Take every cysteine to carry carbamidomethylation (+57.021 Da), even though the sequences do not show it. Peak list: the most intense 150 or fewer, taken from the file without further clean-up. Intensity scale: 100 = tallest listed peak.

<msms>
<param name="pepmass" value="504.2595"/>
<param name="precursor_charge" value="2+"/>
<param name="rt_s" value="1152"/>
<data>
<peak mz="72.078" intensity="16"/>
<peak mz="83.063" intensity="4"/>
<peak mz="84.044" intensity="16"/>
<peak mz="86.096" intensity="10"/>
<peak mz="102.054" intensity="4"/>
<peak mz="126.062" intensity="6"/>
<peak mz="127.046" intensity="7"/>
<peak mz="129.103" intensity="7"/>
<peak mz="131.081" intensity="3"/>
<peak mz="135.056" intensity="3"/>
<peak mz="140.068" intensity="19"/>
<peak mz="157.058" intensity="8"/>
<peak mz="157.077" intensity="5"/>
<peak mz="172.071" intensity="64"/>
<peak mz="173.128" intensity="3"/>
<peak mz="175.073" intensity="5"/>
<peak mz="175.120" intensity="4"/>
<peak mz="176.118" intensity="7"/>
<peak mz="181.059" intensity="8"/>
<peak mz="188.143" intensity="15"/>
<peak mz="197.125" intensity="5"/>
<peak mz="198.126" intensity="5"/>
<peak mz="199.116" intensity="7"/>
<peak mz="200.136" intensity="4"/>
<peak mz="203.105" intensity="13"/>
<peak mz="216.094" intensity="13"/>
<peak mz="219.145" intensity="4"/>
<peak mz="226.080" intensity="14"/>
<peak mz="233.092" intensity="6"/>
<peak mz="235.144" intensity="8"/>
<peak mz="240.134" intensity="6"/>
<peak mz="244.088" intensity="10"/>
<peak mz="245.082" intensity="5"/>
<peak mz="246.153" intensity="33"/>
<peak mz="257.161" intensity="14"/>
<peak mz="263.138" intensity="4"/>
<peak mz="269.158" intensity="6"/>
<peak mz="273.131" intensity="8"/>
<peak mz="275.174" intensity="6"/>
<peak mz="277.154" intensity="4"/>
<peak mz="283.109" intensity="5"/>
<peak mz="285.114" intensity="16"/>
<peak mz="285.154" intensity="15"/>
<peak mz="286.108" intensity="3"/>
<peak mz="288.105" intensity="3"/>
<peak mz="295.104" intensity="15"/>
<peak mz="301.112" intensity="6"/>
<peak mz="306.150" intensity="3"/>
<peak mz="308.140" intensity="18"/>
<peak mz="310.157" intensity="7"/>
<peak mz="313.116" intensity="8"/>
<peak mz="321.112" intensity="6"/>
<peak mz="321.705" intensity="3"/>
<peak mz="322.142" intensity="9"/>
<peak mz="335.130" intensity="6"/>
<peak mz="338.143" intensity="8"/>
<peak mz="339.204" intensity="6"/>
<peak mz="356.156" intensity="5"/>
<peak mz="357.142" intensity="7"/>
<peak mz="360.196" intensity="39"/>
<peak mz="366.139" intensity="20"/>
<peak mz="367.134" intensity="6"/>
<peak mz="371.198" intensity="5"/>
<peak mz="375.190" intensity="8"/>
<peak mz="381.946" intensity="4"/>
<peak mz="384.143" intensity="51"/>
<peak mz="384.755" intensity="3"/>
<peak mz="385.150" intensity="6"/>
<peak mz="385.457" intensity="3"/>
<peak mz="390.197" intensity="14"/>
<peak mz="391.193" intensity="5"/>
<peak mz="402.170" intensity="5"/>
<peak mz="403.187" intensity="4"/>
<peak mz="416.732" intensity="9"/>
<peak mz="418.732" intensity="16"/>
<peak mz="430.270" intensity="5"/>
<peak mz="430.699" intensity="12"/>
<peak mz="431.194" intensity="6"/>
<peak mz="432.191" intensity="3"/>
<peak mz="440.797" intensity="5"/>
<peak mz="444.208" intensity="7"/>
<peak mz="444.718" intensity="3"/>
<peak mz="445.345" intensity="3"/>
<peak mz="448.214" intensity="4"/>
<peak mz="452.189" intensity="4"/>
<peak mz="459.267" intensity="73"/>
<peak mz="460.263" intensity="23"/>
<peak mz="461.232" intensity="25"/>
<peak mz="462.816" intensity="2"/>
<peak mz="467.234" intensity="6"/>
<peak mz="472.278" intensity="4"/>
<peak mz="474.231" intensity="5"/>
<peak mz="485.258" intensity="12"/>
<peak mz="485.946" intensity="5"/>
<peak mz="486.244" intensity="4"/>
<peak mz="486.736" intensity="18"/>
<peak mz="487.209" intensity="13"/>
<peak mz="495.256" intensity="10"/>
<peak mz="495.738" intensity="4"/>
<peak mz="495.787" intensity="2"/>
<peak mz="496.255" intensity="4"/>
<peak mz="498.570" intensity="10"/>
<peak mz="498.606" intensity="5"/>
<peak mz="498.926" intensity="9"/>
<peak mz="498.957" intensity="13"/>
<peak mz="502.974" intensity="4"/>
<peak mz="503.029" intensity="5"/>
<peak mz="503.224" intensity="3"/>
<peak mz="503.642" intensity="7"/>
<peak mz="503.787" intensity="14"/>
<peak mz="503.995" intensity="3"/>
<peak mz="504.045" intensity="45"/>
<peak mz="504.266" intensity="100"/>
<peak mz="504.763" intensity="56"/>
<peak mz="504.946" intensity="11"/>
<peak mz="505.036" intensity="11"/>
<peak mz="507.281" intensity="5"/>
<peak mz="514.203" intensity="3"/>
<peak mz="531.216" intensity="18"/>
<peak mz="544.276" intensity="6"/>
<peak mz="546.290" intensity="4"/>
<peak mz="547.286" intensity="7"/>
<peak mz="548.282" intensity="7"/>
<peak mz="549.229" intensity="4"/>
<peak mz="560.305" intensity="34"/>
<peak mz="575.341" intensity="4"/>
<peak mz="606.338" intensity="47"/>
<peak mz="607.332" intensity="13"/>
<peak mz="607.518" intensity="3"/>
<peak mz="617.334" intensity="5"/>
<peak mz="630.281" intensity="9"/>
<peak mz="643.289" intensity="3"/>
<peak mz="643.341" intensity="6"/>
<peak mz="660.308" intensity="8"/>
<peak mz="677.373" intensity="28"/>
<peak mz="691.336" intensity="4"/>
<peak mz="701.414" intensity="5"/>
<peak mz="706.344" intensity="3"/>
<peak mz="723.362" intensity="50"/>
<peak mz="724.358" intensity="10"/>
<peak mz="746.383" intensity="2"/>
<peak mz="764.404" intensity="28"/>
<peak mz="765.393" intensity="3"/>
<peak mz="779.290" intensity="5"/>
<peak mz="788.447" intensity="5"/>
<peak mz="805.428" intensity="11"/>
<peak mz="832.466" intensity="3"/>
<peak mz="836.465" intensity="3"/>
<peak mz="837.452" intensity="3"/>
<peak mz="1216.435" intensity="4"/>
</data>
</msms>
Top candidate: GNIYVADQK
Est. probability: 99%
Other candidates: nothing close
Share of listed intensity explained: 21% | Cleavages seen: 6 of 8 | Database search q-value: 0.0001 | Neutral mass: 1006.504 Da | Residues the ladder does not order: G1-N2, Q8-K9
Peak annotations:
immonium V	72.078
immonium Q-NH3	84.044
immonium L/I	86.096
y1-H2O	129.103
b2	172.071
a3	257.161
y2	275.174
b3	285.154
y3	390.197
int(NIY)	391.193
y7²⁺	418.732
b4-NH3	431.194
y4-NH3	444.208
b4	448.214
y4	461.232
y8-NH3²⁺	467.234
parent-H2O²⁺	495.256
parent-NH3²⁺	495.738
b5	547.286
y5	560.305
y6-NH3	706.344
y6	723.362
Probable co-eluting peptide: ENSAFVNAR (2+), giving y1 175.120, y2 246.153, y3 360.196, y4 459.267, b5 549.229, y5 606.338, y6 677.373, y7 764.404

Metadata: The specimen is from Morus alba. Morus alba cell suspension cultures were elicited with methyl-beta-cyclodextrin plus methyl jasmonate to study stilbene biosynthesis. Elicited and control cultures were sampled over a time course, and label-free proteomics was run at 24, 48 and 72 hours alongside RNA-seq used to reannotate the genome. Experimental condition: material: suspension culture cells; extract: total protein, phenol extraction, tryptic digest. Proteins were digested with trypsin. These are CID spectra acquired on 6550 iFunnel Q-TOF LC/MS.